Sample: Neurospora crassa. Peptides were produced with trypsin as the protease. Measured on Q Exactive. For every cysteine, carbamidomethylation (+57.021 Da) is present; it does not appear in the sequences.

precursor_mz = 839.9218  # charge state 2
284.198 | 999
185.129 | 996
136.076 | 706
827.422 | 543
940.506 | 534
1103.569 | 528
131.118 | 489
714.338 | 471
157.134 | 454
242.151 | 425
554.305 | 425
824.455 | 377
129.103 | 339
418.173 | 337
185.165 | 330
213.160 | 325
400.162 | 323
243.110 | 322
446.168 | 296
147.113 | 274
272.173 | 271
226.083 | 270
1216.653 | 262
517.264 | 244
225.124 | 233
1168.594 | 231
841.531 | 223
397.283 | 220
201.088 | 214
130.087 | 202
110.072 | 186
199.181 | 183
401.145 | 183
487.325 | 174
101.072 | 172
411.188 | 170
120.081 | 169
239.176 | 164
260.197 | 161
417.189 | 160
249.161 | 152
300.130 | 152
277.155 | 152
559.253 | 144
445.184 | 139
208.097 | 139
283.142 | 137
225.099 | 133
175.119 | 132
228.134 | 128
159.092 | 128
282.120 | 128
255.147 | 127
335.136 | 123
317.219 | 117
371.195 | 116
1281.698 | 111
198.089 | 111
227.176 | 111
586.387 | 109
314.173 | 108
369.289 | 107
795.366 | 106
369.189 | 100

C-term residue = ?
R (arginine).

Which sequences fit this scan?
QNGYLYIICPANPR
Posterior probability: 99%
Alternatives: none found

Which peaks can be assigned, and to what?
101.072 -> a1; 136.076 -> imm Y; 175.119 -> y1; 225.099 -> b2-18; 226.083 -> b2-17; 243.110 -> b2; 255.147 -> y2-17; 272.173 -> y2; 282.120 -> b3-18; 283.142 -> internal PAN; 300.130 -> b3; 335.136 -> internal NGY; 369.189 -> y3-17; 445.184 -> b4-18; 446.168 -> b4-17; 554.305 -> y5; 559.253 -> b5-17; 714.338 -> y6; 827.422 -> y7; 940.506 -> y8; 1103.569 -> y9; 1216.653 -> y10

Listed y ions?
y1, y2, y5, y6, y7, y8, y9 and y10.

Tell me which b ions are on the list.
b2 and b3.

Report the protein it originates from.
Large ribosomal subunit protein bL36m (rtc6, Q7S4E7), residues 103 to 116.